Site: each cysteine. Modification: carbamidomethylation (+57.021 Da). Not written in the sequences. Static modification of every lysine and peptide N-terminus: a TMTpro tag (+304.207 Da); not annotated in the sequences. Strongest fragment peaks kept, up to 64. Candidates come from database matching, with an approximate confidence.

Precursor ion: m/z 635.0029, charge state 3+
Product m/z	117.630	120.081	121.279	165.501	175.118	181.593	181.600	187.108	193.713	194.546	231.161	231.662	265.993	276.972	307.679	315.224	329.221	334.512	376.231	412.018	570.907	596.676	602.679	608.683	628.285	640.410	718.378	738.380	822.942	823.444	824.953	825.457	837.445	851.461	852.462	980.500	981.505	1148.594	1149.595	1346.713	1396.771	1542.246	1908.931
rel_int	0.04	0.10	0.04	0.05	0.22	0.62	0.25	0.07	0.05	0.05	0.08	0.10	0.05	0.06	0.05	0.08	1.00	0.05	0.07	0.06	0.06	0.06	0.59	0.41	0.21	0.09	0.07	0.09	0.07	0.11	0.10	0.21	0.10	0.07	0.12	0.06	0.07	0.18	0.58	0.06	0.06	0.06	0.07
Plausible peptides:
- RIT[+79.9663]PAEISSLFER (99%)
Calculated monoisotopic mass: 1901.9937 Da; Backbone bonds with an ion: 7 of 12; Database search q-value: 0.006; Precursor neutral mass: 1901.987 Da
What each peak is: b(3)-H3PO4 2+ (329.221); y(1) (175.118); y(10) (1148.594); b(4) (852.462); immonium F (120.081); y(6) (738.380); b(1) 2+ (231.161); b(10)-NH3 2+ (718.378); y(7) (851.461); y(8) (980.500)

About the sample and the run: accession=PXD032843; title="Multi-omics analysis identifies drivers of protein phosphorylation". The origin of the sample is Mus musculus. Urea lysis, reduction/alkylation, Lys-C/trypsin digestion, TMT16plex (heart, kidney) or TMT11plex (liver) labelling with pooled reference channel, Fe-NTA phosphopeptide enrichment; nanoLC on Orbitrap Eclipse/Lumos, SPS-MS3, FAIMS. Sample details: strain: Collaborative Cross strains (mixed in multiplex); material: heart; treatment: fasted 6 hours; extract: Fe-NTA phosphopeptide enrichment; multiplexed samples: male and female mice of 58 Collaborative Cross strains plus pooled reference. Digestion of the proteins employed trypsin. Fragmentation by HCD.